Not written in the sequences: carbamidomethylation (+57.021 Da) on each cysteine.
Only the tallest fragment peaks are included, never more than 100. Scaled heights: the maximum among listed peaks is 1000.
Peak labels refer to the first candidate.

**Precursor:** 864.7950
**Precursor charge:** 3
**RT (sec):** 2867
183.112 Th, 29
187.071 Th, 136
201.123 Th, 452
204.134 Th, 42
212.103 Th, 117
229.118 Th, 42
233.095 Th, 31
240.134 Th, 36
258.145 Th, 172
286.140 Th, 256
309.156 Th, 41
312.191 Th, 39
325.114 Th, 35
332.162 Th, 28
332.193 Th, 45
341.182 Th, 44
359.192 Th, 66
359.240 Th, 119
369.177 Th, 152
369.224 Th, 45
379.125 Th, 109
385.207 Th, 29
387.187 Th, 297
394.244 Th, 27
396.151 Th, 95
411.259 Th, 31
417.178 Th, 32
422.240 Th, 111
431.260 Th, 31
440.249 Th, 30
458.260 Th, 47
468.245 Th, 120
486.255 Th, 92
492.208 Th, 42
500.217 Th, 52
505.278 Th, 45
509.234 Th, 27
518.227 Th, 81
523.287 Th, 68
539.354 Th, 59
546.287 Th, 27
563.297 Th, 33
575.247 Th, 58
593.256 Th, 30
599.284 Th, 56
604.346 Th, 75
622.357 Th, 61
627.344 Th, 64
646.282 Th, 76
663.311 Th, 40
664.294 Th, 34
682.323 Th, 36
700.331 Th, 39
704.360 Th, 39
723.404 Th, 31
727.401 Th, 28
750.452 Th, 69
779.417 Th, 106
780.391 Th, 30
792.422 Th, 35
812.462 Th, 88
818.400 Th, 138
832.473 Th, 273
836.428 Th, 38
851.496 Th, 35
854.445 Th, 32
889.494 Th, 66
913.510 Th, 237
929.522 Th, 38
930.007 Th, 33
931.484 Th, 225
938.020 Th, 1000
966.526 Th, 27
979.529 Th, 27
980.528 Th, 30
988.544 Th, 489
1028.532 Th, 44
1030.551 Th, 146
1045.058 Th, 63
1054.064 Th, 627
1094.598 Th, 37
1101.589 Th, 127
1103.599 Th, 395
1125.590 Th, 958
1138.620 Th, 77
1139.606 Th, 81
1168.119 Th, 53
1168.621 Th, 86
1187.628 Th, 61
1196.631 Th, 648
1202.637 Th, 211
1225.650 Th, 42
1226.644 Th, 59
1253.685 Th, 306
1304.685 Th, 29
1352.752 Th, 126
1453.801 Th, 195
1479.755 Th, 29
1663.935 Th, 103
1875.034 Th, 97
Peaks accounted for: [(359.240, "y3 +AIR"), (812.462, "y7"), (913.510, "y8 +T"), (1028.532, "y9 +D"), (1125.590, "y10 +P"), (563.297, "y10^2"), (1253.685, "y11 +K"), (627.344, "y11^2"), (1352.752, "y12 +V"), (1453.801, "y13 +T"), (727.401, "y13^2"), (1663.935, "y15 +PI"), (832.473, "y15^2"), (889.494, "y16^2 +N"), (1875.034, "y17 +P"), (938.020, "y17^2"), (988.544, "y18^2 +T"), (1054.064, "y19^2 +M"), (1103.599, "y20^2 +V"), (1168.119, "y21^2 +E"), (1196.631, "y22^2 +G"), (201.123, "b2 +TV"), (258.145, "b3 +G"), (387.187, "b4 +E"), (486.255, "b5 +V"), (1045.058, "y19-H2O^2"), (1094.598, "y20-H2O^2"), (1187.628, "y22-H2O^2"), (183.112, "b2-H2O"), (240.134, "b3-H2O"), (369.177, "b4-H2O"), (468.245, "b5-H2O"), (599.284, "b6-H2O"), (700.331, "b7-H2O"), (359.192, "a4"), (458.260, "a5"), (187.071, "internal GE"), (212.103, "internal PN"), (229.118, "internal EV"), (233.095, "internal MT"), (286.140, "internal VGE"), (309.156, "internal PNP"), (312.191, "internal PIT"), (332.162, "internal VMT"), (341.182, "internal KPD"), (385.207, "internal VGEV"), (411.259, "internal PITV"), (417.178, "internal GEVM"), (422.240, "internal PNPI"), (440.249, "internal VKPD"), (523.287, "internal PNPIT"), (539.354, "internal PITVK"), (622.357, "internal PNPITV"), (1168.621, "y21^2 isotope")]
Plausible peptides:
#1 TVGEVMTPNPITVKPDTPLQDAIR [0.99]
Modified residues: none; Precursor error: +0.1 ppm; Explained intensity: 76%; Backbone bonds with an ion: 16 of 23; Source protein: IMP dehydrogenase (guaB, Q55552)

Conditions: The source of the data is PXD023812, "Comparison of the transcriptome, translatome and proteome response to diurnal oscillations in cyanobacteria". Biological source: Synechocystis sp. PCC 6803 substr. GT-I. Conditions of this sample: strain: PCC 6803 substrain GT-I; material: cells; medium: BG-11; setting: turbidostat photobioreactor, artificial day-night light regime, 7% CO2. The sample was digested using trypsin. Acquisition details: instrument Q Exactive HF, fragmentation HCD.